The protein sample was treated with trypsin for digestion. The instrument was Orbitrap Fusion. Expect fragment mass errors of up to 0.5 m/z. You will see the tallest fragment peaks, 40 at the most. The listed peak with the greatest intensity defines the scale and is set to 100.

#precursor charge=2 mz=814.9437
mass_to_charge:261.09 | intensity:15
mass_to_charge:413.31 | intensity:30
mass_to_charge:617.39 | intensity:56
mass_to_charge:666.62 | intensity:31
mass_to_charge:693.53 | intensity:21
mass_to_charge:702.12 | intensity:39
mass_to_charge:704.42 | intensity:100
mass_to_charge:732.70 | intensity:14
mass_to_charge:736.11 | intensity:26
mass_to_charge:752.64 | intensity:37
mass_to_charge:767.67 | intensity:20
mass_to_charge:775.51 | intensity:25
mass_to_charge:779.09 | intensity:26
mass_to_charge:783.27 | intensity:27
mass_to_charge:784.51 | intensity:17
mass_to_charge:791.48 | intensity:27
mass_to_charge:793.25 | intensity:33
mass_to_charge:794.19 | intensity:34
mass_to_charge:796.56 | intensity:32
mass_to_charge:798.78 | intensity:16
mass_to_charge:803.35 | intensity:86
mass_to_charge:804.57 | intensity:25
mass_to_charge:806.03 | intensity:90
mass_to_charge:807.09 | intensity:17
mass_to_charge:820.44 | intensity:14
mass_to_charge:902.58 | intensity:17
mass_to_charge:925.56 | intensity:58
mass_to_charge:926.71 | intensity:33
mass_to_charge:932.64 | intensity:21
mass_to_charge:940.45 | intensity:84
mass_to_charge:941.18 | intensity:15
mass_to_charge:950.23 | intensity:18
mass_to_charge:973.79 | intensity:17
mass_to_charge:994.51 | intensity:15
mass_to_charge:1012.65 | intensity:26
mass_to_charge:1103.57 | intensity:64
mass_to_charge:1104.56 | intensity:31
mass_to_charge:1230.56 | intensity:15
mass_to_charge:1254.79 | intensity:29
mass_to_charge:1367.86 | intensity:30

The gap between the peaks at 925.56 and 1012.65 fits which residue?
Gap of 87.09 observed, consistent with residue mass 87.03 for serine (S).

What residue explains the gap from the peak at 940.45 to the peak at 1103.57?
A difference of 163.12 is observed; it matches tyrosine (Y), residue mass 163.06.

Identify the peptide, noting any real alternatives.
1) LLADIYHVSPITMR 0.99

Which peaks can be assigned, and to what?
413.31 -> b4; 617.39 -> y5; 666.62 -> y11(2+); 702.12 -> y12(2+); 704.42 -> y6; 803.35 -> y7; 806.03 -> parent-H2O(2+); 925.56 -> b8; 926.71 -> b8 isotope; 940.45 -> y8; 994.51 -> b9-H2O; 1012.65 -> b9; 1103.57 -> y9; 1104.56 -> y9 isotope

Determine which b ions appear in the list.
b4, b8 and b9.

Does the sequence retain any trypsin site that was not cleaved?
There are none.

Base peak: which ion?
The m/z 704.42 peak is y6, meaning the last 6 residues (SPITMR), charge 1+.